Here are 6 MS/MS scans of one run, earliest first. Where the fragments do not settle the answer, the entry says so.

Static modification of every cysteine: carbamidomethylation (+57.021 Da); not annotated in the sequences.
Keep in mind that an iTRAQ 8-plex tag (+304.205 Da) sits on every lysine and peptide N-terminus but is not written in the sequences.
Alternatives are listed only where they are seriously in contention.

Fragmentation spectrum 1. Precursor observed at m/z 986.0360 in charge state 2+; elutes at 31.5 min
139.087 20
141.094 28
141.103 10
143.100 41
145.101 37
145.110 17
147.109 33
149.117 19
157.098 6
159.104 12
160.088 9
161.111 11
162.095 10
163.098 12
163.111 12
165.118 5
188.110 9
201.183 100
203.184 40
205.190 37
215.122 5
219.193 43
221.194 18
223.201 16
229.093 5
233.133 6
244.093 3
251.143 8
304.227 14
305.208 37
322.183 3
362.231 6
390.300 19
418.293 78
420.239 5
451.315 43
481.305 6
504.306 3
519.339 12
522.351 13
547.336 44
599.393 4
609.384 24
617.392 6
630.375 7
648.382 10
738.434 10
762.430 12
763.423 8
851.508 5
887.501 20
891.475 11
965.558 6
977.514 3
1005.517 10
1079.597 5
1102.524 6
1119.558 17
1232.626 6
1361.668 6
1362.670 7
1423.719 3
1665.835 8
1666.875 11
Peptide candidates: {"IETNENNLESAK with an M+1 precursor": "very high, 99%"}
Modified residues: only the fixed ones | Elemental formula: C69[13C]14H140N22[15N]2O30 | Theoretical neutral mass: 1969.0578 Da | Bonds covered: 11 of 11 | Species: Homo sapiens | Measured neutral mass: 1970.057 Da (M+1 peak)
Explained peaks:
- 305.208: whole tag
- 390.300: a(1)
- 418.293: b(1)
- 451.315: y(1)
- 519.339: a(2)
- 522.351: y(2)
- 547.336: b(2)
- 609.384: y(3)
- 630.375: b(3)-H2O
- 648.382: b(3)
- 738.434: y(4)
- 762.430: b(4)
- 851.508: y(5)
- 891.475: b(5)
- 965.558: y(6)
- 977.514: a(6)
- 1005.517: b(6)
- 1079.597: y(7)
- 1102.524: b(7)-NH3
- 1119.558: b(7)
- 1232.626: b(8)
- 1361.668: b(9)
- 1362.670: b(9) isotope
- 1423.719: y(10)

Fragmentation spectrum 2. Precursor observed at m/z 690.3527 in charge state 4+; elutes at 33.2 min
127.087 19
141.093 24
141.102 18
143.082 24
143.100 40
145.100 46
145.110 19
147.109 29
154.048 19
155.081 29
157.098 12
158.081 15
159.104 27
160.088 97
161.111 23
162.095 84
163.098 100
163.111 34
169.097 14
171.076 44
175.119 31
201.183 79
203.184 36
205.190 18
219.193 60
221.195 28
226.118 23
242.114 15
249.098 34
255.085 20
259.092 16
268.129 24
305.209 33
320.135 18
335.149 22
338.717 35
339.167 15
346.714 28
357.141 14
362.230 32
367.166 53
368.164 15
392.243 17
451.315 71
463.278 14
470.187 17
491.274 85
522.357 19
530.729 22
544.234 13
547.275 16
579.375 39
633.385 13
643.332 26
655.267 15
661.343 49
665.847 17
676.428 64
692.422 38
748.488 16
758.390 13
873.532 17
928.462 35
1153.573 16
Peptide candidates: {"GEP(ox)GPP(ox)GPAGFAGPP(ox)GADGQP(ox)GAK": "very low, 35%", "other": "moderate, 65%"}
Measured neutral mass: 2757.382 Da
Explained peaks:
- 226.118: internal GPA
- 242.114: internal P(ox)GA
- 268.129: internal P(ox)GP
- 305.209: whole tag
- 339.167: internal P(ox)GPA
- 346.714: y(4)++
- 357.141: internal P(ox)GAD
- 362.230: b(1)
- 451.315: y(1)
- 463.278: a(2)
- 491.274: b(2)
- 522.357: y(2)
- 579.375: y(3)
- 643.332: b(4)-H2O
- 661.343: b(4)
- 665.847: y(11)++
- 692.422: y(4)
- 758.390: b(5)
- 928.462: b(7)
- 1153.573: b(10)

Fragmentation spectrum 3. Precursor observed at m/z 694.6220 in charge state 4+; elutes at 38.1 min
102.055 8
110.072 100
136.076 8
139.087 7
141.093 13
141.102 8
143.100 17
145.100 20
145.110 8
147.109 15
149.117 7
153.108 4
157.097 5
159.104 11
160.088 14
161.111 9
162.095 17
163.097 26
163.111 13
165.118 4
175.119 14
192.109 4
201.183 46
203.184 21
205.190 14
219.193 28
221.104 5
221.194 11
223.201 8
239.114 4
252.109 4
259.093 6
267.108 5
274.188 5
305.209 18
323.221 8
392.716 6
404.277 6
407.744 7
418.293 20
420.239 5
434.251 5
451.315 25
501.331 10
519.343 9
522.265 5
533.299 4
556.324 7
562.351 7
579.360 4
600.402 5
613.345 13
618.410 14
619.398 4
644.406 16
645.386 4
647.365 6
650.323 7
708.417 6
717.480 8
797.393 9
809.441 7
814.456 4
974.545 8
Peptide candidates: {"ITVVAGEHNIEETEHTEQK with an M+3 precursor": "high, 90%"}
Modified residues: only the fixed ones | Elemental formula: C105[13C]14H194N32[15N]2O41 | Theoretical neutral mass: 2771.4551 Da | Bonds covered: 8 of 18 | Species: Homo sapiens | Measured neutral mass: 2774.459 Da (M+3 peak)
Explained peaks:
- 102.055: imm. E
- 110.072: imm. H
- 418.293: b(1)
- 451.315: y(1)
- 501.331: b(2)-H2O
- 519.343: b(2)
- 556.324: b(8)++
- 562.351: y(2)-NH3
- 600.402: b(3)-H2O
- 613.345: b(9)++
- 618.410: b(3)
- 708.417: y(3)
- 717.480: b(4)

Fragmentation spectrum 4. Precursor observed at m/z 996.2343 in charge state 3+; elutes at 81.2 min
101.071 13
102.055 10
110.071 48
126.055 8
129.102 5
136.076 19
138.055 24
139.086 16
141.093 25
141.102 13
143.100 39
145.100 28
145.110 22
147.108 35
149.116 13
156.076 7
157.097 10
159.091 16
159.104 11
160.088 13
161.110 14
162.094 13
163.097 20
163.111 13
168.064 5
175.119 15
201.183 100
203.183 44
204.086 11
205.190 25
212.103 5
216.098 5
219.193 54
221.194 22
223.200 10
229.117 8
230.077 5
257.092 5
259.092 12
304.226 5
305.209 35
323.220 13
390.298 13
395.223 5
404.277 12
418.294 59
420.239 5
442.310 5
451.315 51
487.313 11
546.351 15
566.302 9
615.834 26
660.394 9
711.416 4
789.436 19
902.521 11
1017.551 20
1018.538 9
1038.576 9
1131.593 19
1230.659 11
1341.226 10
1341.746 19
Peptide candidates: {"LQNELDNVSTLLEEAEKK with an M+1 precursor": "very high, 99%"}
Modified residues: only the fixed ones | Elemental formula: C109[13C]21H221N32[15N]3O43 | Theoretical neutral mass: 2984.6798 Da | Bonds covered: 10 of 17 | Species: Homo sapiens | Measured neutral mass: 2985.681 Da (M+1 peak)
Explained peaks:
- 101.071: imm. Q
- 102.055: imm. E
- 305.209: whole tag
- 390.298: a(1)
- 418.294: b(1)
- 442.310: y(2)++
- 451.315: y(1)
- 546.351: b(2)
- 660.394: b(3)
- 789.436: b(4)
- 902.521: b(5)
- 1017.551: b(6)
- 1131.593: b(7)
- 1230.659: b(8)

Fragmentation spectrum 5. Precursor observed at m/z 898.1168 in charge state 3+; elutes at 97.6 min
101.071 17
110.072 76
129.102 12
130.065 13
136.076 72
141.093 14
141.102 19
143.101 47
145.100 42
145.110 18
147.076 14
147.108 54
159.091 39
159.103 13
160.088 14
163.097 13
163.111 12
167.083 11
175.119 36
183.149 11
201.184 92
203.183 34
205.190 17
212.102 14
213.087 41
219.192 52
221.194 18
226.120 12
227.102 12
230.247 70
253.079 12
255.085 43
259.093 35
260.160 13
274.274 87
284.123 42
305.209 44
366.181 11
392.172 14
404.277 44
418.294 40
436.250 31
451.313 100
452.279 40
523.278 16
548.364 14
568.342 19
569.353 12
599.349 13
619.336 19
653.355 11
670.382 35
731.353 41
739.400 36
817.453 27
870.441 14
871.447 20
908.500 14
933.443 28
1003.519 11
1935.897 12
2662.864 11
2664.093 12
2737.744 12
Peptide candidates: {"FFAFWGQDINNLTTPLECGR with an M+2 precursor": "high, 85%", "other": "very low, 15%"}
Modified residues: only the fixed ones | Elemental formula: C116[13C]7H180N31[15N]O34S | Theoretical neutral mass: 2689.3266 Da | Bonds covered: 9 of 19 | Species: Homo sapiens | Measured neutral mass: 2691.329 Da (M+2 peak)
Explained peaks:
- 101.071: imm. Q
- 159.091: imm. W
- 175.119: y(1)
- 366.181: y(6)++
- 392.172: y(3)
- 452.279: b(1)
- 599.349: b(2)
- 670.382: b(3)
- 731.353: y(6)
- 817.453: b(4)
- 933.443: y(8)
- 1003.519: b(5)

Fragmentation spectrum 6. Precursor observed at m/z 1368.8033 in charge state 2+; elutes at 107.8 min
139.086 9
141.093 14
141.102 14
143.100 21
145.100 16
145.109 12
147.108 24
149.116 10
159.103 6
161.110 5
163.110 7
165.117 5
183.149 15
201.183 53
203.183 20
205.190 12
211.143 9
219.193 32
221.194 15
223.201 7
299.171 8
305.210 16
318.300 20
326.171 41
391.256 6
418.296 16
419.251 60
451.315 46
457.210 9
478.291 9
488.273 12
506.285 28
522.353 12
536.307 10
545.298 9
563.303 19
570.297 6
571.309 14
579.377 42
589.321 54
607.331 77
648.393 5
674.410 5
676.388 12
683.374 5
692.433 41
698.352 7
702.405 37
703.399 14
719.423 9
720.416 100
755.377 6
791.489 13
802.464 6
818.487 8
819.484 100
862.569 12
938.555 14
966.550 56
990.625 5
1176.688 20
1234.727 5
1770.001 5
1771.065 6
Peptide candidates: {"NSTIVFPLPIDMLQGIIGAK with an M+1 precursor": "very high, 99%"}
Modified residues: only the fixed ones | Elemental formula: C112[13C]14H211N29[15N]2O33S | Theoretical neutral mass: 2734.5917 Da | Bonds covered: 12 of 19 | Species: Homo sapiens | Measured neutral mass: 2735.592 Da (M+1 peak)
Explained peaks:
- 183.149: internal PL-CO
- 211.143: internal PL
- 299.171: internal LQG
- 305.210: whole tag
- 326.171: internal PID
- 391.256: a(1)
- 419.251: b(1)
- 451.315: y(1)
- 457.210: internal PIDM
- 478.291: a(2)
- 488.273: b(2)-H2O
- 506.285: b(2)
- 522.353: y(2)
- 536.307: internal PLPID
- 579.377: y(3)
- 589.321: b(3)-H2O
- 607.331: b(3)
- 698.352: internal PIDMLQ
- 702.405: b(4)-H2O
- 720.416: b(4)
- 791.489: a(5)
- 802.464: b(5)-NH3
- 819.484: b(5)
- 862.569: y(6)
- 938.555: a(6)
- 966.550: b(6)
- 990.625: y(7)
- 1176.688: b(8)

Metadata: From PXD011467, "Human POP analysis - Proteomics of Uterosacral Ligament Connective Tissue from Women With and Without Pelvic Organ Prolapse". Source organism: Homo sapiens. The sample: material: uterosacral ligament connective tissue. Digested with trypsin. Note that the instrument was Q Exactive.